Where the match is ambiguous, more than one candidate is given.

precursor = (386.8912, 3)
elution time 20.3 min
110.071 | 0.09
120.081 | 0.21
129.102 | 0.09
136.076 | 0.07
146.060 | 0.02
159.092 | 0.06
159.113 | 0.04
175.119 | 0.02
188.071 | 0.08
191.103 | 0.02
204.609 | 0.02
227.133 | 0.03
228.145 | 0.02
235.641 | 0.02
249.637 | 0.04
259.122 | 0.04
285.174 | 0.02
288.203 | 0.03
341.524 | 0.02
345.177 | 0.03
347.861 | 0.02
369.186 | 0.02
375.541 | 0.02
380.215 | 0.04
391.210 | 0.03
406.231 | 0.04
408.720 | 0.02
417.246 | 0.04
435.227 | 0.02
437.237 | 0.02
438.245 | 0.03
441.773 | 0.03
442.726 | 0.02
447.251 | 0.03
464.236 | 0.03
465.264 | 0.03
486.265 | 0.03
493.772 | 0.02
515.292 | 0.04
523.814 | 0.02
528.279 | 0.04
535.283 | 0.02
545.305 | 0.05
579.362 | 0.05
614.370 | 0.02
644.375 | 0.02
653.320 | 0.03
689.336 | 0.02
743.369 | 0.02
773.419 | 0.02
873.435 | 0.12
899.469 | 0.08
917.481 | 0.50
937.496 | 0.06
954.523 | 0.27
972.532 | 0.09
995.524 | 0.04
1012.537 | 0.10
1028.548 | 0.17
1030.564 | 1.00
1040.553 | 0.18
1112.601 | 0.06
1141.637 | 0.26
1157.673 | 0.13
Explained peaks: 249.637 [b4-NH3++], 288.203 [y2], 417.246 [y3], 465.264 [y7++], 486.265 [TREV internal], 515.292 [b4], 528.279 [y4-NH3], 545.305 [y4], 614.370 [b5], 644.375 [y5], 773.419 [y6], 1030.564 [y8]
Best match: KTREVQERL
How sure: 99%
Modifications: none | Monoisotopic mass: 1157.6517 Da | Precursor mass error: +0.1 ppm | Explained intensity: 28% | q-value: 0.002 | Organism: Homo sapiens | Residues the ladder does not order: R8-L9

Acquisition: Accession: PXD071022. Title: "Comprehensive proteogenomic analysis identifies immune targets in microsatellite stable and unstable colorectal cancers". The sample was taken from Homo sapiens. Experimental condition: material: primary tumor tissue (colon); clinical group: colorectal adenocarcinoma; extract: HLA class I peptides (W6/32 immunoprecipitation). The peptides were not produced by a protease digestion step. Mass spectrometer used: Orbitrap Ascend.